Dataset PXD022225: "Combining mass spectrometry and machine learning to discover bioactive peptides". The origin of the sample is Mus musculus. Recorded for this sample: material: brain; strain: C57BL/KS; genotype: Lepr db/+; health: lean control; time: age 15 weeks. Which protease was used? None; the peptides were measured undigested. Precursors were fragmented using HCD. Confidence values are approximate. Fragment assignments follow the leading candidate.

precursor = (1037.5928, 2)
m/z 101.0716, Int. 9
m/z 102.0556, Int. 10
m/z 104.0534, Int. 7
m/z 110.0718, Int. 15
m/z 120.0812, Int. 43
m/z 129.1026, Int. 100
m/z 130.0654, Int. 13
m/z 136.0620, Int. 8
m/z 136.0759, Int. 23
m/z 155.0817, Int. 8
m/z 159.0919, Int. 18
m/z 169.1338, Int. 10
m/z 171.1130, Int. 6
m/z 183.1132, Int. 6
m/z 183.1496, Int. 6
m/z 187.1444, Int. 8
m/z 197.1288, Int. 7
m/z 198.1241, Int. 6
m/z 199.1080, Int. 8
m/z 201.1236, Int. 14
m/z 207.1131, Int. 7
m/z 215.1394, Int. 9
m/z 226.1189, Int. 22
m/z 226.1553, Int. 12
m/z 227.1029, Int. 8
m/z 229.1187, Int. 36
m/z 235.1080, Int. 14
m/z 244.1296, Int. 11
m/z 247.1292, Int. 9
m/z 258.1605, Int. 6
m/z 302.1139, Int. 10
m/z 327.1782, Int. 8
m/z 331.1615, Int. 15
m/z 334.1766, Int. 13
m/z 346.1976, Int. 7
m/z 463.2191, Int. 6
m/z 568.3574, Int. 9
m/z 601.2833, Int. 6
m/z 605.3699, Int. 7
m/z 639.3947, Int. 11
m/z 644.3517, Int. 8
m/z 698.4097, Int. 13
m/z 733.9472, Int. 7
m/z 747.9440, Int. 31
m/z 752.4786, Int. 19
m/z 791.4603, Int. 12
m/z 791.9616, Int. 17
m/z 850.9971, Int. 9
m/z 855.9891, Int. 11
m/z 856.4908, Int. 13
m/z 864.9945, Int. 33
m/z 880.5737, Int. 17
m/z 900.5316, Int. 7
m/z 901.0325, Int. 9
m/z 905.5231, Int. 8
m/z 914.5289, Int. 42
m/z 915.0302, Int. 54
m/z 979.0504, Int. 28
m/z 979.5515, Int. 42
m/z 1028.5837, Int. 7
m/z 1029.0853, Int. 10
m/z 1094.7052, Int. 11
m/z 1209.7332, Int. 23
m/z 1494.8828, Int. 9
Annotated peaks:
247.13 y2
346.20 y3
327.18 b3
568.36 b5
639.39 b6
752.48 b7
880.57 b8
1094.71 b10
1209.73 b11
605.37 b11 2+
698.41 b12 2+
1494.88 b13
747.94 b13 2+
791.46 b14 2+
864.99 b15 2+
914.53 b16 2+
979.05 b17 2+
229.12 y2-H2O
855.99 b15-H2O 2+
905.52 b16-H2O 2+
1028.58 p-H2O 2+
1029.09 p-NH3 2+
187.14 int(TI-CO)
197.13 int(TI-H2O)
207.11 int(SF-CO)
215.14 int(TI)
235.11 int(SF)
302.11 int(DW)
334.18 int(VSF)
463.22 int(SFVE)
102.06 imm. E
120.08 imm. F
159.09 imm. W
791.96 b14 2+ iso1
856.49 b15-H2O 2+ iso1
915.03 b16 2+ iso1
979.55 b17 2+ iso1
Assignment: (ac)-AGRKLALKTIDWVSFVEV
Confidence: 99%
Lower-ranked matches: none
Modified residues: acetylation on the N-terminus | Explained intensity: 64% | Cleavages seen: 13 of 17 | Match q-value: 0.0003 | Neutral mass: 2073.171 Da | Order taken from the database: A1-R3, K4-L5, T9-I10